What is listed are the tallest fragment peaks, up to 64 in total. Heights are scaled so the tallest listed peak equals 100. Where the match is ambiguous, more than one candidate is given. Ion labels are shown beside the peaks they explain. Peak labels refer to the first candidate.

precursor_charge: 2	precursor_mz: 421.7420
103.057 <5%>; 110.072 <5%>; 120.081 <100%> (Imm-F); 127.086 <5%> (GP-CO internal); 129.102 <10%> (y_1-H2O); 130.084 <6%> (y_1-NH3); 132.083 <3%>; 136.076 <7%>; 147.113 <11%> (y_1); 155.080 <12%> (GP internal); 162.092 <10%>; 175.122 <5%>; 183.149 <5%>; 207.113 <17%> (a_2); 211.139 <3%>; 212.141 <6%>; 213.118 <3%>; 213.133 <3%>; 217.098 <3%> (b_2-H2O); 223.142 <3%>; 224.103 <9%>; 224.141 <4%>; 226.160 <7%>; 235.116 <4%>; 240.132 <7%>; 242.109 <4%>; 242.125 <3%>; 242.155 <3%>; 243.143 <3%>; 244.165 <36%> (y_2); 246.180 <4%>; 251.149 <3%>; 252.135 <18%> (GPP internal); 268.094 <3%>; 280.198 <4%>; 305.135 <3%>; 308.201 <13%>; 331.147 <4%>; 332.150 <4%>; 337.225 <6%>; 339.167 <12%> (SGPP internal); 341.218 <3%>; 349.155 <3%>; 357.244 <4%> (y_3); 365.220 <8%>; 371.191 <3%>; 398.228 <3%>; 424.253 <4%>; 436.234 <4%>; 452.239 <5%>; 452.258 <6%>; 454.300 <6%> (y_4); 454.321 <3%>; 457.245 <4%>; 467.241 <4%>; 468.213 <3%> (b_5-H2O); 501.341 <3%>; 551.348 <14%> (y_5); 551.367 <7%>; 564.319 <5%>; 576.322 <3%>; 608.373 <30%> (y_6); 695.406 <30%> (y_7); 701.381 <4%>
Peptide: FSGPPLPK
Assignment confidence: 99%
Modified residues: none
Chemical formula: C41H63N9O10
Monoisotopic mass: 841.4698 Da
Precursor error: -0.4 ppm
Share of listed intensity explained: 59%
Bond coverage: 7 of 7
Source protein: Unconventional myosin-VIIa (Myo7a, P97479)

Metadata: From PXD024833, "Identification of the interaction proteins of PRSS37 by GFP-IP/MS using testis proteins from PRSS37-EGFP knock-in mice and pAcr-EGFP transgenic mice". Sampled organism(s): Mus musculus. The sample: material: testis; genotype: PRSS37-EGFP knock-in heterozygous; extract: anti-GFP immunoprecipitation. The sample was digested using trypsin. These spectra were measured on TripleTOF 5600.